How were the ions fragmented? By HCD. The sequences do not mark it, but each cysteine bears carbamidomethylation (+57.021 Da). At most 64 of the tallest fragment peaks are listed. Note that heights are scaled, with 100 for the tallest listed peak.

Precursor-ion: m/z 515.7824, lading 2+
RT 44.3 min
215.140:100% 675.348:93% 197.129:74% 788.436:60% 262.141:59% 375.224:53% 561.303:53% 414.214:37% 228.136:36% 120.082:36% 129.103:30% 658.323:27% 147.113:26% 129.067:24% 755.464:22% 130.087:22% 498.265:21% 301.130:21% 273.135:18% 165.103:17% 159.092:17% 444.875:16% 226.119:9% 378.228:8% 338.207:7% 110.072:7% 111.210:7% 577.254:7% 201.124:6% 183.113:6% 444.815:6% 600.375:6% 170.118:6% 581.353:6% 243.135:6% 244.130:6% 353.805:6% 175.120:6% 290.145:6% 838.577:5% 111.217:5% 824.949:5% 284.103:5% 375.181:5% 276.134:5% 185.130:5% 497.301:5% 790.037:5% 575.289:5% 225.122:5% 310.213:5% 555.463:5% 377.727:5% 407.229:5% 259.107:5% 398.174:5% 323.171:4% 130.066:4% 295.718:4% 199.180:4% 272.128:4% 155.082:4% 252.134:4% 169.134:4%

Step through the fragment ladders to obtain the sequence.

The neutral mass is 1029.550 Da for the 2+ precursor at m/z 515.7824.

Stepping through the y ions from the C-terminus, beginning from water plus a proton (19.018):
y1 147.113: +128.095 = K
y2 262.141: +115.028 = D
y3 375.224: +113.083 = L/I
y4 561.303: +186.079 = W
y5 675.348: +114.045 = N
y6 788.436: +113.088 = L/I
What is left from the last y ion to MH+: 242.12 = maybe E + L/I, or K + N; order not shown

Putting the steps together: <242.12>LNWLDK. This is not a full sequence. L stands for leucine or isoleucine, which have the same mass.

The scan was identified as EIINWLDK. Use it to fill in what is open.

242.12: EI, 242.127 by calculation
Whole peptide: calculated 1029.549 Da, measured 1029.550.

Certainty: very strong
Ions assigned:
147.11 → y1
262.14 → y2
375.22 → y3
561.30 → y4
675.35 → y5
788.44 → y6
243.14 → b2
129.10 → y1-H2O
130.09 → y1-NH3
244.13 → y2-H2O
658.32 → y5-NH3
225.12 → b2-H2O
338.21 → b3-H2O
215.14 → a2
228.14 → int IN
273.14 → int NW-CO
301.13 → int NW
414.21 → int INW
159.09 → imm(W)